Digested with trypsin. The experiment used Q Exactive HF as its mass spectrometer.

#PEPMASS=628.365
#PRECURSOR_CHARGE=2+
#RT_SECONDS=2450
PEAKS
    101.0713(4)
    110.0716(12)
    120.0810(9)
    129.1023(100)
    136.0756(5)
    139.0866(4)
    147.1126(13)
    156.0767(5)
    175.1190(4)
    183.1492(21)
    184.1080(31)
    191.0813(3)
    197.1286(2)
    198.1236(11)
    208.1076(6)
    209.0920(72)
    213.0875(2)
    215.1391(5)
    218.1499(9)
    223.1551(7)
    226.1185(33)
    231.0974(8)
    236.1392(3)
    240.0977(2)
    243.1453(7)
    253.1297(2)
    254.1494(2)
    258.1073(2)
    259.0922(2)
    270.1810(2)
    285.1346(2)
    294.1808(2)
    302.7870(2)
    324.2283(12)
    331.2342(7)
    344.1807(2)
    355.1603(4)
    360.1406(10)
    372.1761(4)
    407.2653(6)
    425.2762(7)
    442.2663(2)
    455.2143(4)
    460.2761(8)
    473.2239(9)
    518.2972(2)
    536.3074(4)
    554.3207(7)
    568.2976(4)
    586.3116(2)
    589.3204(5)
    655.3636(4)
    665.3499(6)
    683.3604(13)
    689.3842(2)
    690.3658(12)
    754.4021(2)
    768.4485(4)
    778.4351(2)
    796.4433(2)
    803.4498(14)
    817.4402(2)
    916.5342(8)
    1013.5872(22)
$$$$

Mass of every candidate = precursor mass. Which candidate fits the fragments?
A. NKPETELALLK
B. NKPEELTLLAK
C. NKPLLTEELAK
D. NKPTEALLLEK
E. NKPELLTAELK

Best fit: C
Matches (b and y ions) = 4 for A, 6 for B, 10 for C, 5 for D and 6 for E.

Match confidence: high
Peak labels:
m/z 147.1126: y1
m/z 218.1499: y2
m/z 331.2342: y3
m/z 460.2761: y4
m/z 589.3204: y5
m/z 690.3658: y6
m/z 803.4498: y7
m/z 916.5342: y8
m/z 1013.5872: y9
m/z 243.1453: b2
m/z 129.1023: y1-H2O
m/z 442.2663: y4-H2O
m/z 226.1185: b2-NH3
m/z 324.2283: int. PLL
m/z 344.1807: int. LTE
m/z 360.1406: int. TEE
m/z 372.1761: int. EEL
m/z 425.2762: int. PLLT
m/z 473.2239: int. LTEE
m/z 554.3207: int. PLLTE
m/z 683.3604: int. PLLTEE